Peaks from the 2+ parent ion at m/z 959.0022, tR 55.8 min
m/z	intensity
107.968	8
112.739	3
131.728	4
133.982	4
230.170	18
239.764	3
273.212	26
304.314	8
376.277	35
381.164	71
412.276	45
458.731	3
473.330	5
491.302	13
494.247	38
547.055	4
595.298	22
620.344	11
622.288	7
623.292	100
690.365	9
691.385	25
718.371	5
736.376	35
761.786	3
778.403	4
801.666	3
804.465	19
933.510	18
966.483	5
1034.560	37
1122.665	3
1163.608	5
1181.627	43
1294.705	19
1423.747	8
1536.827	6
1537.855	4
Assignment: (+229.16)-C(+47.98)LELFTELAEDK(+229.16), 0.90
PTMs: a TMT 6/10/11-plex tag on the N-terminus, trioxidation on C1 and a TMT 6/10/11-plex tag on K12 | Molecular formula: C78[13C]8H139N15[15N]2O29S | Calculated monoisotopic mass: 1915.9854 Da | Intensity explained: 79% | Cleavages seen: 11 of 11 | Measured neutral mass: 1915.990 Da | Stretches of unproven order: none
What each peak is:
107.968	8	?
112.739	3	?
131.728	4	?
133.982	4	?
230.170	18	whole tag
239.764	3	?
273.212	26	?
304.314	8	?
376.277	35	y1+
381.164	71	b1+
412.276	45	?
458.731	3	?
473.330	5	?
491.302	13	y2+
494.247	38	b2+
547.055	4	?
595.298	22	a3+
620.344	11	y3+
622.288	7	?
623.292	100	b3+
690.365	9	?
691.385	25	y4+
718.371	5	b4-H2O+
736.376	35	b4+
761.786	3	?
778.403	4	?
801.666	3	?
804.465	19	y5+
933.510	18	y6+
966.483	5	b6-H2O+
1034.560	37	y7+
1122.665	3	?
1163.608	5	y8-H2O+
1181.627	43	y8+
1294.705	19	y9+
1423.747	8	y10+
1536.827	6	y11+
1537.855	4	?

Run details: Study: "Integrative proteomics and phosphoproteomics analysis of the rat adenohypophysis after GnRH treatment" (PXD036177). Organism: Rattus norvegicus. Sample details: material: adenohypophysis; multiplexed conditions: negative control and GnRH (gonadorelin) treated. The protein sample was treated with trypsin for digestion. Instrument: Q Exactive HF (fragmentation by HCD).